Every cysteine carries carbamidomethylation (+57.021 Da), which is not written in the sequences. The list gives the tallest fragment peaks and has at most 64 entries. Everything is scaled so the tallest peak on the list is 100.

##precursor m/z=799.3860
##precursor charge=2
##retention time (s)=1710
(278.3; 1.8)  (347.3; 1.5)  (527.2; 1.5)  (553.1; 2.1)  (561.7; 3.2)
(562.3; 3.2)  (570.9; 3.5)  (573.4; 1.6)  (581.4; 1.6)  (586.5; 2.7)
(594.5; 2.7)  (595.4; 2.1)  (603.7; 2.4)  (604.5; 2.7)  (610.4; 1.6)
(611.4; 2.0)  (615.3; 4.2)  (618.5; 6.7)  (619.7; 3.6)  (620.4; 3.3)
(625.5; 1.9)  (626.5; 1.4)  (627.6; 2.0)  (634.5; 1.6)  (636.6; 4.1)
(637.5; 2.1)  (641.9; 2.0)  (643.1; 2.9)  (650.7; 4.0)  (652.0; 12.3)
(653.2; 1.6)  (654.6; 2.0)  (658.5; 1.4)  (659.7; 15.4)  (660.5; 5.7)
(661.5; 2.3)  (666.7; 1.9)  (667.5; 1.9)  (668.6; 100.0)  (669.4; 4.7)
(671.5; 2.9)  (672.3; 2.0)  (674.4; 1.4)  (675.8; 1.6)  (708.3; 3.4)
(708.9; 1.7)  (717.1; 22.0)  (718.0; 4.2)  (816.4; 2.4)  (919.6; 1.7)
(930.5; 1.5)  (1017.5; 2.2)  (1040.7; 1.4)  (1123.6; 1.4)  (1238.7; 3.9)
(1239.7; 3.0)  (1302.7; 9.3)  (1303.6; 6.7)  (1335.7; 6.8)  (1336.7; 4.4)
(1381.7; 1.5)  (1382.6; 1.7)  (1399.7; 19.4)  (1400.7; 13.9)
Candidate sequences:
1. TPPPTSSNHGM[+15.9949]QSLK | firm, 99%
PTMs: oxidation on M11 | Molecular formula: C66H108N20O24S | Precursor mass error: +0.5 ppm | Matched intensity: 50% | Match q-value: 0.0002 | Protein's organism: Bdellovibrio bacteriovorus
Interpreted peaks: 816.4 y7, 1017.5 y9, 1302.7 y12, 652.0 y12²⁺, 1399.7 y13, 668.6 b7, 669.4 b7 13C, 1303.6 y12 13C, 1400.7 y13 13C

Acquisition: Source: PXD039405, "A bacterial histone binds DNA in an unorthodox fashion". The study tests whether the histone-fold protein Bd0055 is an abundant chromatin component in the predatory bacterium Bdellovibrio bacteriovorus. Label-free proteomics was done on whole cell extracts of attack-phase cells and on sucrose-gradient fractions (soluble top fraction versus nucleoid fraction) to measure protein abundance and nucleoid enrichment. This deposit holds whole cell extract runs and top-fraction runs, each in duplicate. Sample details: organism: Bdellovibrio bacteriovorus; material: cells; extract: sucrose gradient top fraction (soluble cytosolic proteins); method: LTQ Orbitrap Velos, CID, 120 min stepped gradient. Proteins were proteolysed with trypsin. Acquired with CID fragmentation. MS2 resolution: low (0.5 m/z tolerance).